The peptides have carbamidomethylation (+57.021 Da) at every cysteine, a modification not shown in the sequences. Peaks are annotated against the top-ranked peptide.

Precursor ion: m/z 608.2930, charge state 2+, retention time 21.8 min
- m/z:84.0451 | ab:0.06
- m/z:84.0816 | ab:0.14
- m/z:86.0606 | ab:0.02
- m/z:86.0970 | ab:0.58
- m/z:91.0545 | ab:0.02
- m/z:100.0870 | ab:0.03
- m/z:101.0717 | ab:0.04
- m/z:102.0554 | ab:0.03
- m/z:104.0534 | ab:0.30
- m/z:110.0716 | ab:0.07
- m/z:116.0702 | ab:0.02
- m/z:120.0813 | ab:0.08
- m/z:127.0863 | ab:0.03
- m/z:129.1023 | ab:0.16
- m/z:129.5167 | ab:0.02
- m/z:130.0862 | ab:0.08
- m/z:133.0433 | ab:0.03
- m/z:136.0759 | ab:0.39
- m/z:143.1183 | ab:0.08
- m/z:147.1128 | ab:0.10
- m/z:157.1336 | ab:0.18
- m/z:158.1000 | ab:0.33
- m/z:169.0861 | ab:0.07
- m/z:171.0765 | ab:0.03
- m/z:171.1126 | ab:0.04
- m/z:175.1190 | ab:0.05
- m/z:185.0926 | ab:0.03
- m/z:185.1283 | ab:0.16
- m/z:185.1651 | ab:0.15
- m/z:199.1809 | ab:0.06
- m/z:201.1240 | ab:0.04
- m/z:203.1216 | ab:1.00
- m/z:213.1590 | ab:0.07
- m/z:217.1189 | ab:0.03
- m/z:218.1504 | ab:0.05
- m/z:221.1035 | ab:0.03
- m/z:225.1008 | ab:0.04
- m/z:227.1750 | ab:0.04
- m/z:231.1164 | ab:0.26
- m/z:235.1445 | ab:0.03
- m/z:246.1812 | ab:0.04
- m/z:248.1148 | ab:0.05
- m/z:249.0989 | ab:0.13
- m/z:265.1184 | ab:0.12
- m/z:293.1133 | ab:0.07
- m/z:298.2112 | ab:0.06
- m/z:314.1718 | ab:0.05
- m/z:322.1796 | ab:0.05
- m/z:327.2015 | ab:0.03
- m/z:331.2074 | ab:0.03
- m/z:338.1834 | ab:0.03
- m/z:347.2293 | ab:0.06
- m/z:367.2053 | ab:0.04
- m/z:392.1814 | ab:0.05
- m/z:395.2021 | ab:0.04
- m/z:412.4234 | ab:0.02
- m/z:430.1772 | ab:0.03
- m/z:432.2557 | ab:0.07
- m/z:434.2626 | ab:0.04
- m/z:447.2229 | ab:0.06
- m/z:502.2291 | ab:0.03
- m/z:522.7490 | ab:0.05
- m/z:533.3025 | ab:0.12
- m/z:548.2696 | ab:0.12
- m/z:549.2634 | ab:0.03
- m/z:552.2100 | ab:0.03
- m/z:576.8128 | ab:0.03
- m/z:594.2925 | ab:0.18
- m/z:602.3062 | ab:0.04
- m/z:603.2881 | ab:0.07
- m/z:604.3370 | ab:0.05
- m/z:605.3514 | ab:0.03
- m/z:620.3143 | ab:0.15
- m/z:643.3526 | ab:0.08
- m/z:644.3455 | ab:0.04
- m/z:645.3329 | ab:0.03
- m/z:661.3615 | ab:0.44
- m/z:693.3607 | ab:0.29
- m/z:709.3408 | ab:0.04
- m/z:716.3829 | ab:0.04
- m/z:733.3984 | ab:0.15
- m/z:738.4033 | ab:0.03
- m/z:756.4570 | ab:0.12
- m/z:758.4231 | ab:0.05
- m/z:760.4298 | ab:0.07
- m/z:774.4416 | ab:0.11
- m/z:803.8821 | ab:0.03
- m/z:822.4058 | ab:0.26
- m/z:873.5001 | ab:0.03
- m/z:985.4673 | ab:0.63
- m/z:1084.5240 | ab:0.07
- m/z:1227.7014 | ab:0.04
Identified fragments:
84.0451 imm E-H2O
84.0816 imm K-NH3
102.0554 imm E
104.0534 imm M
129.1023 y1-H2O
130.0862 y1-NH3
133.0433 imm C(cam)
136.0759 imm Y
147.1128 y1
203.1216 a2
231.1164 b2
246.1812 y2
347.2293 y3
392.1814 internal VYE
434.2626 y4
552.2100 internal YEVC
594.2925 y5
693.3607 y6
822.4058 y7
985.4673 y8
First choice: MVYEVCSTVK
How sure: confident, 99%
PTMs: only the fixed ones | Theoretical neutral mass: 1214.5675 Da | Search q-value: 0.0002 | From protein: Dihydroorotate dehydrogenase (pyrD, B0MGQ9) | Protein's organism: Anaerostipes caccae | Neutral mass: 1214.571 Da

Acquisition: Species in the dataset: Anaerostipes caccae and Pseudoramibacter alactolyticus. Recorded for this sample: material: cells; time: mid-exponential phase. The digestion used trypsin. Mass spectrometer: Q Exactive. Fragmentation method: HCD.